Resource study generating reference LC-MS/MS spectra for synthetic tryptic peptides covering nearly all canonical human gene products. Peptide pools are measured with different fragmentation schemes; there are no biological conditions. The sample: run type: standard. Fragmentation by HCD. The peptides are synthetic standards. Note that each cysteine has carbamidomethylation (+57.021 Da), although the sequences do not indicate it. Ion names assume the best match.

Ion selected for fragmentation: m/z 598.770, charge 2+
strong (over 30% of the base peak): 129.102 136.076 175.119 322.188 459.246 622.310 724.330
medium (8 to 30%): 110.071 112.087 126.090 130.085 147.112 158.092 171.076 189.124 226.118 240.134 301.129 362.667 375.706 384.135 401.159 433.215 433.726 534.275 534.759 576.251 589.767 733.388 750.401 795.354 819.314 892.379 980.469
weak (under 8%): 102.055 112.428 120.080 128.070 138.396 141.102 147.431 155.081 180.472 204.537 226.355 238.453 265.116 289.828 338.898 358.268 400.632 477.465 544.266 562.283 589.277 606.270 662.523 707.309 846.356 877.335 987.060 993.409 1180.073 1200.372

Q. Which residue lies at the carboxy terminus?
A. Arginine, R.

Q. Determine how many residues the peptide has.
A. It contains 9 residues.

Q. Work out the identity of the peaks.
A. 175.119 = y1, 322.188 = y2, 459.246 = y3, 622.310 = y4, 750.401 = y5, 375.706 = y5++, 433.215 = y6++, 980.469 = y7, 158.092 = y1-NH3, 102.055 = a1, 589.767 = precursor-H2O++, 110.071 = immonium H, 112.087 = immonium R-NH3, 120.080 = immonium F, 136.076 = immonium Y

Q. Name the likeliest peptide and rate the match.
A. ESDDKYHFR, 99%

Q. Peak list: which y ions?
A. y1, y2, y3, y4, y5, y6 and y7.

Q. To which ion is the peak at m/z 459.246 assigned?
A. The m/z 459.246 peak is y3, meaning the last 3 residues (HFR), charge 1+.